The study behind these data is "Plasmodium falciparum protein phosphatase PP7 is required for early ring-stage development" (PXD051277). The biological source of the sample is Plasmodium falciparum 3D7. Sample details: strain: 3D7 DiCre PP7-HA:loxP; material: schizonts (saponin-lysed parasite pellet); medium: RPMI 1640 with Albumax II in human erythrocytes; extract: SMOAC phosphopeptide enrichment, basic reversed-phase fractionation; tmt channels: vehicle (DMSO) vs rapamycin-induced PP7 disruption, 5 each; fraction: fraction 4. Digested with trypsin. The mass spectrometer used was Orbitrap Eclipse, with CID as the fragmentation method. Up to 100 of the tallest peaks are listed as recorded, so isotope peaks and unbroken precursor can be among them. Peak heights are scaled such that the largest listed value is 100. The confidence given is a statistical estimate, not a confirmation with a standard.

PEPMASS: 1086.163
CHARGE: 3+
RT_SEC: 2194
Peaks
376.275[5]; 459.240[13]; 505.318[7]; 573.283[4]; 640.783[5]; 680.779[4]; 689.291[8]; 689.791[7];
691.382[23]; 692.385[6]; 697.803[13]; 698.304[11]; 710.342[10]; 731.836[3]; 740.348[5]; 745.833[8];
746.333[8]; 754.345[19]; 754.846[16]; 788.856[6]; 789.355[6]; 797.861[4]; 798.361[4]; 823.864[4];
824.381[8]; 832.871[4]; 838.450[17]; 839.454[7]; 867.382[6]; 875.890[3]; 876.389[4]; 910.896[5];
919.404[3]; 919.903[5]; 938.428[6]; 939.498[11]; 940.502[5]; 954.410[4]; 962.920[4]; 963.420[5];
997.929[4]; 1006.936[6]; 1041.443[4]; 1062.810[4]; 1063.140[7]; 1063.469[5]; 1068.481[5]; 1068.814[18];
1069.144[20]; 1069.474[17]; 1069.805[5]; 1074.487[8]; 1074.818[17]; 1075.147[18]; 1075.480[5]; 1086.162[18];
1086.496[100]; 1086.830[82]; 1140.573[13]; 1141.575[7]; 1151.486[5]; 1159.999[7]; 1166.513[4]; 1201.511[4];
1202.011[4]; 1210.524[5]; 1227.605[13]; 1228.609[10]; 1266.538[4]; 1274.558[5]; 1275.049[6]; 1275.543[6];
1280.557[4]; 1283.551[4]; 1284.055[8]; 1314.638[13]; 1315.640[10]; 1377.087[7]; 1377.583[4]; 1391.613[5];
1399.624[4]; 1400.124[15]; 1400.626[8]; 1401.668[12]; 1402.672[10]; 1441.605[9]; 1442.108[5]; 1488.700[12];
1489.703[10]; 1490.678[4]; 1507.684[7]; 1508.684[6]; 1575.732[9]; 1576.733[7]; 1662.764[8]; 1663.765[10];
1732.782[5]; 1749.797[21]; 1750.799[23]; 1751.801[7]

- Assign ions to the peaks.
  * 376.275 = y1
* 459.240 = b2
* 505.318 = y2
* 573.283 = b3
* 640.783 = b9++
* 689.291 = b10-NH3++
* 689.791 = b10-NH3++ 13C
* 691.382 = y4
* 692.385 = y4 13C
* 697.803 = b10++
* 698.304 = b10++ 13C
* 710.342 = b4
* 745.833 = b11-NH3++
* 746.333 = b11-NH3++ 13C
* 754.345 = b11++
* 754.846 = b11++ 13C
* 788.856 = b12-H2O++
* 789.355 = b12-H2O++ 13C
* 797.861 = b12++
* 798.361 = b12++ 13C
* 824.381 = b5
* 838.450 = y5
* 839.454 = y5 13C
* 875.890 = b14-H2O++
* 876.389 = b14-H2O++ 13C
* 919.404 = b15-H2O++
* 919.903 = b15-NH3++
* 938.428 = b6
* 939.498 = y6
* 940.502 = y6 13C
* 962.920 = b16-H2O++
* 963.420 = b16-NH3++
* 1006.936 = b17-NH3++
* 1086.162 = prec+++
* 1140.573 = y8
* 1141.575 = y8 13C
* 1166.513 = b8
* 1227.605 = y9
* 1228.609 = y9 13C
* 1274.558 = b22-H2O++
* 1275.049 = b22-H2O++ 13C
* 1275.543 = b22-H2O++ 13C2
* 1280.557 = b9
* 1283.551 = b22++
* 1284.055 = b22++ 13C
* 1314.638 = y10
* 1315.640 = y10 13C
* 1399.624 = y24++
* 1401.668 = y11
* 1402.672 = y11 13C
* 1488.700 = y12
* 1489.703 = y12 13C
* 1507.684 = b11
* 1508.684 = b11 13C
* 1575.732 = y13
* 1576.733 = y13 13C
* 1662.764 = y14
* 1663.765 = y14 13C
* 1732.782 = y15-NH3
* 1749.797 = y15
* 1750.799 = y15 13C
* 1751.801 = y15 13C2

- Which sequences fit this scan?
  (+229.16)-NDNHNNNNNNISSSSSSSSNTFGEEK(+229.16) (confidence 0.99)

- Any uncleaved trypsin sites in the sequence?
  The peptide contains none.

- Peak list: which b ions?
  b2, b3, b4, b5, b6, b8, b9, b10, b11, b12 and b22.

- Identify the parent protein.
  Subtilisin-like protease 1 (SUB1, Q8I0V0), residues 103 to 128.